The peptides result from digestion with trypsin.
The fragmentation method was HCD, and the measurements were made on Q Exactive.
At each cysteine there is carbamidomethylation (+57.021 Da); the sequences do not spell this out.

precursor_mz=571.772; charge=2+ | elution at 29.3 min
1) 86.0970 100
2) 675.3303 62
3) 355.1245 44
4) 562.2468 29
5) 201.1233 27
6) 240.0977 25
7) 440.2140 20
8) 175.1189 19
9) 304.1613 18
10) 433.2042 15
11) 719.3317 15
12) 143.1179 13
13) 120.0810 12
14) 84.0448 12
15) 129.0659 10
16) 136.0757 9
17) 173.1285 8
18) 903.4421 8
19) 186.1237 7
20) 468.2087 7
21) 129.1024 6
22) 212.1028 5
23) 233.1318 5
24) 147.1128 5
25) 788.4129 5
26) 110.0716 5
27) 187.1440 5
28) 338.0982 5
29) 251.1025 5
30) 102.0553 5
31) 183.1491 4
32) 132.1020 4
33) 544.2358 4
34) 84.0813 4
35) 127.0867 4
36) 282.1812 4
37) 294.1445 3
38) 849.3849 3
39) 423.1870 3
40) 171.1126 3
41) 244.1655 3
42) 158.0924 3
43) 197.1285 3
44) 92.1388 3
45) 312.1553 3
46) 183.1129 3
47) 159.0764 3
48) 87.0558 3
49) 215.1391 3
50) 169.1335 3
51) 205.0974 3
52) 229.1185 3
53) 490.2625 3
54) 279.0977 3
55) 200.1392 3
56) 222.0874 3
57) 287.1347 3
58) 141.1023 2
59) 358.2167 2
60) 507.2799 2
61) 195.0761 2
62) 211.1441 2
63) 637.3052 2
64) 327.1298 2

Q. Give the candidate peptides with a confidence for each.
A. [Gln->pyro-Glu]-QQDILEEER
Match probability: 0.99

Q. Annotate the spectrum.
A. 175.1189 (y_1), 304.1613 (y_2), 433.2042 (y_3), 562.2468 (y_4), 675.3303 (y_5), 788.4129 (y_6), 903.4421 (y_7), 240.0977 (b_2), 355.1245 (b_3), 468.2087 (b_4), 158.0924 (y_1-17), 287.1347 (y_2-17), 544.2358 (y_4-18), 222.0874 (b_2-18), 338.0982 (b_3-17), 84.0448 (a_1), 212.1028 (a_2), 327.1298 (a_3), 440.2140 (a_4), 201.1233 (internal DI-28), 229.1185 (internal DI), 86.0970 (immonium L/I), 102.0553 (immonium E)

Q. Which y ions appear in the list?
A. y1, y2, y3, y4, y5, y6 and y7.